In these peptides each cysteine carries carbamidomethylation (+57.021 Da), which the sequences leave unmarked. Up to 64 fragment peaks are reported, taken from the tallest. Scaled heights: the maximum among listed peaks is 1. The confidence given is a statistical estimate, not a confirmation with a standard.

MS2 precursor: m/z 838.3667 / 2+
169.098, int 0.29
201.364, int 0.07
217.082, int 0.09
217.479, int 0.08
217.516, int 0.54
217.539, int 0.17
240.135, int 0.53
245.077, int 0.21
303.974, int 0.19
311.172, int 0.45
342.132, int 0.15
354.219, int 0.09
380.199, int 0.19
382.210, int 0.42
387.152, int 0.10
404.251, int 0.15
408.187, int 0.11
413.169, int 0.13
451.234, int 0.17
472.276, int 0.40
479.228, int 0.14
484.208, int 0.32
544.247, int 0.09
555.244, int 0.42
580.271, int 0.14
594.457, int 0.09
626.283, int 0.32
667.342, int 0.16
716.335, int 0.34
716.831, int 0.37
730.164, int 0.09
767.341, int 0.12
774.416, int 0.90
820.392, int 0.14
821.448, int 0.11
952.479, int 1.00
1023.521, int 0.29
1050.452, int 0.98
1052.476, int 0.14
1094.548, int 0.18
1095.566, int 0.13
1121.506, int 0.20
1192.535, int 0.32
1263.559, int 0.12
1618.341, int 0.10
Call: DEPAAAAPDAGAS[+79.9663]PVEK
Confidence: good, 95%
Formula: C67H107N18O30P
Calculated mass: 1674.7138 Da
Precursor error: +3.0 ppm
Intensity explained: 67%
Protein's organism: Bos taurus
Labelled peaks:
mz,ion
169.098,PA internal
217.082,a2+
240.135,PAA internal
245.077,b2+
311.172,PAAA internal
342.132,b3+
382.210,PAAAA internal
413.169,b4+
472.276,y4+
484.208,b5+
555.244,b6+
626.283,b7+
667.342,y15-H3PO4++
716.335,y15++
716.831,y15++ isotope
767.341,y7+
952.479,y10-H3PO4+
1023.521,y11-H3PO4+
1050.452,y10+
1094.548,y12-H3PO4+
1121.506,y11+
1192.535,y12+
1263.559,y13+

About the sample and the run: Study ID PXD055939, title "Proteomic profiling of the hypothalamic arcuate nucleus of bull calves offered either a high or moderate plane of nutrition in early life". In terms of species, the sample is from Bos taurus. The study asks how a high versus moderate plane of nutrition from 2 to 12 weeks of age affects the proteome of the hypothalamic arcuate nucleus in dairy bull calves, in the context of earlier reproductive development. Arcuate nucleus tissue was collected at 12 weeks of age from calves in both diet groups and analysed by label-free proteomics, alongside miRNA and mRNA sequencing. Cleaved with trypsin. For these measurements the instrument was Q Exactive HF and fragmentation was done by HCD.